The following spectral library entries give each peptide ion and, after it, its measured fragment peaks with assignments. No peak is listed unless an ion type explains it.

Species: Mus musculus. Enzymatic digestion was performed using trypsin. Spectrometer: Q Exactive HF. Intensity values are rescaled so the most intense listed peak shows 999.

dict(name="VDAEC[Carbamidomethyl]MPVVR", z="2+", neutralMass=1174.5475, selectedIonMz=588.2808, ms2=[(70.066, 429, "immonium P"), (72.081, 999, "immonium V"), (84.045, 132, "immonium E-H2O"), (88.040, 26, "immonium D"), (102.055, 86, "immonium E"), (104.053, 53, "immonium M"), (112.087, 39, "immonium R-NH3"), (133.043, 84, "immonium C(cam)"), (158.092, 36, "y1-NH3"), (159.076, 58, "int DA-CO"), (173.092, 86, "int AE-CO"), (175.119, 308, "y1"), (187.071, 88, "int DA"), (187.108, 201, "a2"), (197.128, 38, "int PV"), (201.087, 111, "int AE"), (215.103, 511, "b2"), (257.160, 31, "y2-NH3"), (272.069, 41, "int EC[Carbamidomethyl]-H2O"), (274.187, 38, "y2"), (286.139, 148, "b3"), (290.080, 42, "int EC[Carbamidomethyl]"), (292.078, 31, "int C[Carbamidomethyl]M"), (316.114, 57, "int DAE"), (361.117, 55, "int AEC[Carbamidomethyl]"), (453.282, 61, "y4-NH3"), (470.309, 465, "y4"), (601.348, 188, "y5"), (761.380, 192, "y6"), (890.418, 41, "y7")])
ID confidence: 0.99